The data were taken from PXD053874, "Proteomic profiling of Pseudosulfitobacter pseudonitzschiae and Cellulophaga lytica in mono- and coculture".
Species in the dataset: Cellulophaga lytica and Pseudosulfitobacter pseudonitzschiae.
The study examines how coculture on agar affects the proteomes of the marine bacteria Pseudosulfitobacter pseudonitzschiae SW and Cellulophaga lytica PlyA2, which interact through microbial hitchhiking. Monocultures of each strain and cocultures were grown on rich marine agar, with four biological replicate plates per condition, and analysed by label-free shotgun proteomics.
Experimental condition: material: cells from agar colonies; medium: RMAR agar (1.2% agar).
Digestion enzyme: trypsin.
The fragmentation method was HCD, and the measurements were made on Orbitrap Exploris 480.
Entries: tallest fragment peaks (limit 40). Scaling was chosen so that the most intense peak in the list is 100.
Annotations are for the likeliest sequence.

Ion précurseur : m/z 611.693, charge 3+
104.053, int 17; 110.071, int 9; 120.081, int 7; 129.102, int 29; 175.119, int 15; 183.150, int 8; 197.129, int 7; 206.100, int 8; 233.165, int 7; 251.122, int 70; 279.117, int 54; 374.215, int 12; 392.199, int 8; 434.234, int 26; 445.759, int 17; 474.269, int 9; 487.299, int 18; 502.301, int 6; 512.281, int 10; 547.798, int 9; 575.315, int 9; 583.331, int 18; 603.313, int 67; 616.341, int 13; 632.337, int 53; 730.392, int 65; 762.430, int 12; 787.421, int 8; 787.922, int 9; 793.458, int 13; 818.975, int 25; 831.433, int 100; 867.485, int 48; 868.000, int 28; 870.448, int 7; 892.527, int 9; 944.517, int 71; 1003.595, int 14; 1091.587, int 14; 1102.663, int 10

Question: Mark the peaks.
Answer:
| m/z | ion |
|---|---|
| 632.337 | y6 |
| 818.975 | y15++ |
| 175.119 | y1 |
| 762.430 | y14++ |
| 1102.663 | b10 |
| 892.527 | b8 |
| 474.269 | y4 |
| 575.315 | y5 |
| 197.129 | b2 |

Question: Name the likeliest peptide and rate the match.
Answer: VPLLRPESPIVGTGLER [confident, 99%]

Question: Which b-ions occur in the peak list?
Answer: b2, b8 and b10.

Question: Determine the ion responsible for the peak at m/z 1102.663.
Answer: The annotation at m/z 1102.663 is b10, which stands for the first 10 residues (VPLLRPESPI), charge 1+.

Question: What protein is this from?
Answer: DNA-directed RNA polymerase subunit beta (rpoB, F0RA30, Cellulophaga lytica), residues 651 to 667.